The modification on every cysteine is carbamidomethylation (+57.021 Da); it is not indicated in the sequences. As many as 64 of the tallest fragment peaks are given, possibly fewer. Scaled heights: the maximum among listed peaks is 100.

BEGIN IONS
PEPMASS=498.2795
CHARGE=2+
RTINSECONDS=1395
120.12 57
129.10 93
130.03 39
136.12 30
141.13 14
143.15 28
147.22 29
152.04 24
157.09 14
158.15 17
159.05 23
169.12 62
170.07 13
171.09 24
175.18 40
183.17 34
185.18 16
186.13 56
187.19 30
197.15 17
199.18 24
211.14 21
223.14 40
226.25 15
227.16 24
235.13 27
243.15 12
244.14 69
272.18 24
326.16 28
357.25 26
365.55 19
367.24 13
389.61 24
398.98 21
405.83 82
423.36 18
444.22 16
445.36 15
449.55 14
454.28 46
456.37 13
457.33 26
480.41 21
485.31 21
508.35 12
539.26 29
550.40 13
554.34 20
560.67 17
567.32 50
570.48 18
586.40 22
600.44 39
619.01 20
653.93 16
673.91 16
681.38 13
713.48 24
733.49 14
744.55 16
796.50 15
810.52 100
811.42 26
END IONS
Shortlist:
- GQPLDQLPK (prob. 99%)
PTMs: none
Chemical formula: C44H74N12O14
Share of listed intensity explained: 38%
Source protein: Flagellum-specific ATP synthase (fliI, P57178)
Precursor neutral mass: 994.544 Da
Explained peaks:
ion	m/z
y1-H2O	129.10
y1	147.22
a2	158.15
b2-NH3	169.12
b2	186.13
y2-H2O	226.25
y2-NH3	227.16
y2	244.14
y3	357.25
y7²⁺	405.83
y4	485.31
y5	600.44
y6	713.48
y7	810.52
y7 13C	811.42

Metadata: This sample is of Buchnera aphidicola str. APS (Acyrthosiphon pisum) origin. Recorded for this sample: strain: APS (symbiont of Acyrthosiphon pisum); material: Buchnera cells isolated from pea aphids; host: Acyrthosiphon pisum line LSR1, 4th instar. The protease here was trypsin. Acquired on Orbitrap Fusion. Expect fragment mass errors of up to 0.5 m/z.